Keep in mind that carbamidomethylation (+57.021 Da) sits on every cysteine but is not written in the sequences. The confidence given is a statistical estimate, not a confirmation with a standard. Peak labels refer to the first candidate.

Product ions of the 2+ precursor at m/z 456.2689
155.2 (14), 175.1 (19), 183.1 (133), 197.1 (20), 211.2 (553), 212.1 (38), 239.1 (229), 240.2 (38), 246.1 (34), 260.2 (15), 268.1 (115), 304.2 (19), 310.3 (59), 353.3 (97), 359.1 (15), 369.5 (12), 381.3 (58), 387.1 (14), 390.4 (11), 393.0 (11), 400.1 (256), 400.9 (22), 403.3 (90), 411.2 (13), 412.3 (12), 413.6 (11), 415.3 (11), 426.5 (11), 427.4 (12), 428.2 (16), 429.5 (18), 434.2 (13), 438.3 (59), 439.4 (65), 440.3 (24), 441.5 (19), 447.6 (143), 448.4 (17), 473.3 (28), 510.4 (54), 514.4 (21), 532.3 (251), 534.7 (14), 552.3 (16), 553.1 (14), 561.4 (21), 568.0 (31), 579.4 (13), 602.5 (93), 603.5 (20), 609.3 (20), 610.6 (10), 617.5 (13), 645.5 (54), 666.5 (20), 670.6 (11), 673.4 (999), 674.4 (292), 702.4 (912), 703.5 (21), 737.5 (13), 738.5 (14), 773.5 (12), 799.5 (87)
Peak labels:
y2 +AR 246.1
y4 +NI 473.3
y5 +E 602.5
y6 +A 673.4
b2 +(+26)-LV 239.1
b3 +A 310.3
b4 +E 439.4
b6 +NI 666.5
a2 211.2
parent-H2O²⁺ 447.6
b4+i 440.3
y5+i 603.5
y6+i 674.4
Best hit: (+26)-LVAENIAR
Confidence: 85%
Calculated mass: 910.5236 Da
Matched intensity: 48%
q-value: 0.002
Protein match: Small ribosomal subunit protein uS3 (rpsC, A6QJ86)
Protein positions: 114-121
Order not shown by the fragments: L1-V2, N5-I6, A7-R8

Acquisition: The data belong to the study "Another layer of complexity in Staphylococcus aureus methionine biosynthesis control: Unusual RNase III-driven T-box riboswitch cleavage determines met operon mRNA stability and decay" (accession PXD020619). Taxon: Staphylococcus aureus subsp. aureus str. Newman. Experimental condition: strain: Newman; material: cells; medium: chemically defined medium without methionine; treatment: methionine addition after methionine deprivation; dose: 10 mM methionine; time: 240 min after methionine addition; method: Orbitrap Elite, label-free. The proteins were cleaved with trypsin. Which fragmentation method? CID. Fragment m/z values are accurate only to about 0.5.